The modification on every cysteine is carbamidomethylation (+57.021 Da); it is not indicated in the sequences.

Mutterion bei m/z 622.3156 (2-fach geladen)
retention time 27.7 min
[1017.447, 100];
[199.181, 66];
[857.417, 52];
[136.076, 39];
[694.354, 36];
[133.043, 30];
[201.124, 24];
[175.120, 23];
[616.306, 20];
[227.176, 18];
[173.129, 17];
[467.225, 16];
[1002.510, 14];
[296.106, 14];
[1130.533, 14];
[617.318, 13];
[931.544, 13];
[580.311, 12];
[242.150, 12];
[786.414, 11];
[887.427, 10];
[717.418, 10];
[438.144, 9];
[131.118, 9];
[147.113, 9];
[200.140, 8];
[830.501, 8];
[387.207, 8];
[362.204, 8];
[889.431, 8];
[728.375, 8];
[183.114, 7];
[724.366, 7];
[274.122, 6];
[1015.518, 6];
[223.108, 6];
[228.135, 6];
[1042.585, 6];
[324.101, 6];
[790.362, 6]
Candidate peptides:
#1 LLCYNIYER, probability 99%
Mods: only the fixed ones | Formula: C56H86N14O16S | Theoretical neutral mass: 1242.6067 Da | Precursor mass error: +8.0 ppm | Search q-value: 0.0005
Explained peaks: y7 1017.447 | a2 199.181 | y6 857.417 | imm. Y 136.076 | y5 694.354 | imm. C(cam) 133.043 | y1 175.120 | b2 227.176 | y3 467.225 | internal-CY-CO 296.106 | y8 1130.533 | y4 580.311 | internal-CYN 438.144 | internal-NI-CO 200.140 | b3 387.207 | internal-LC 274.122 | internal-NI 228.135 | internal-CY 324.101

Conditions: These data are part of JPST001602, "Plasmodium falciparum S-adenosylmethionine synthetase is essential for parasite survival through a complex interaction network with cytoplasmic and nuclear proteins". The study characterises S-adenosylmethionine synthetase (PfSAMS) of Plasmodium falciparum with a conditional knockdown and proximity-dependent biotin identification (BioID). Parasite lines expressing PfSAMS fused to GFP-BirA were biotin-labelled, and biotinylated proteins from schizonts or gametocytes were enriched on streptavidin and compared with controls to define the PfSAMS interaction network. Sample details: organism: Plasmodium falciparum; strain: NF54; extract: streptavidin pull-down of biotinylated proteins; method: nanoLC-MS/MS Orbitrap Exploris 480 DDA positive mode. Digestion of the proteins employed trypsin. These are HCD spectra.